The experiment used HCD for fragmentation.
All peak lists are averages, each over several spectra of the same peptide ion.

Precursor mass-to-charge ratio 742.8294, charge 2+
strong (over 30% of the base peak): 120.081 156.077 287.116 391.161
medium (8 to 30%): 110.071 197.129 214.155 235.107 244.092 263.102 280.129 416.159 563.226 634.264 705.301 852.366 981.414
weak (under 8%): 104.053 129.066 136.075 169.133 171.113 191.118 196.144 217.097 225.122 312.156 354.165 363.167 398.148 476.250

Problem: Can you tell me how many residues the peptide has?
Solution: Peptide length = 12 residues.

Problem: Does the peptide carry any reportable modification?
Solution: None.

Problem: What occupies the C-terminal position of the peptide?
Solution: Histidine, H.

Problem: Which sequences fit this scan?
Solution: FDQIEFAAFEMH (99%)

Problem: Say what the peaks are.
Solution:
- imm(M), 104.053
- imm(H), 110.071
- imm(F), 120.081
- y1, 156.077
- a2, 235.107
- internal-DQ, 244.092
- b2, 263.102
- y2, 287.116
- a3, 363.167
- b3, 391.161
- y3-H2O, 398.148
- y3, 416.159
- y4, 563.226
- y5, 634.264
- y6, 705.301
- y7, 852.366
- y8, 981.414

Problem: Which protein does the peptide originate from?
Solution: Mannonate dehydratase (uxuA, P24215), residues 128 to 139.

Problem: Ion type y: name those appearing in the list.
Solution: y1, y2, y3, y4, y5, y6, y7 and y8.

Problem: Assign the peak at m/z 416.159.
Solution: The ion at m/z 416.159 is y3, corresponding to the last 3 residues (EMH), charge 1+.

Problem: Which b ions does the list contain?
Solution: b2 and b3.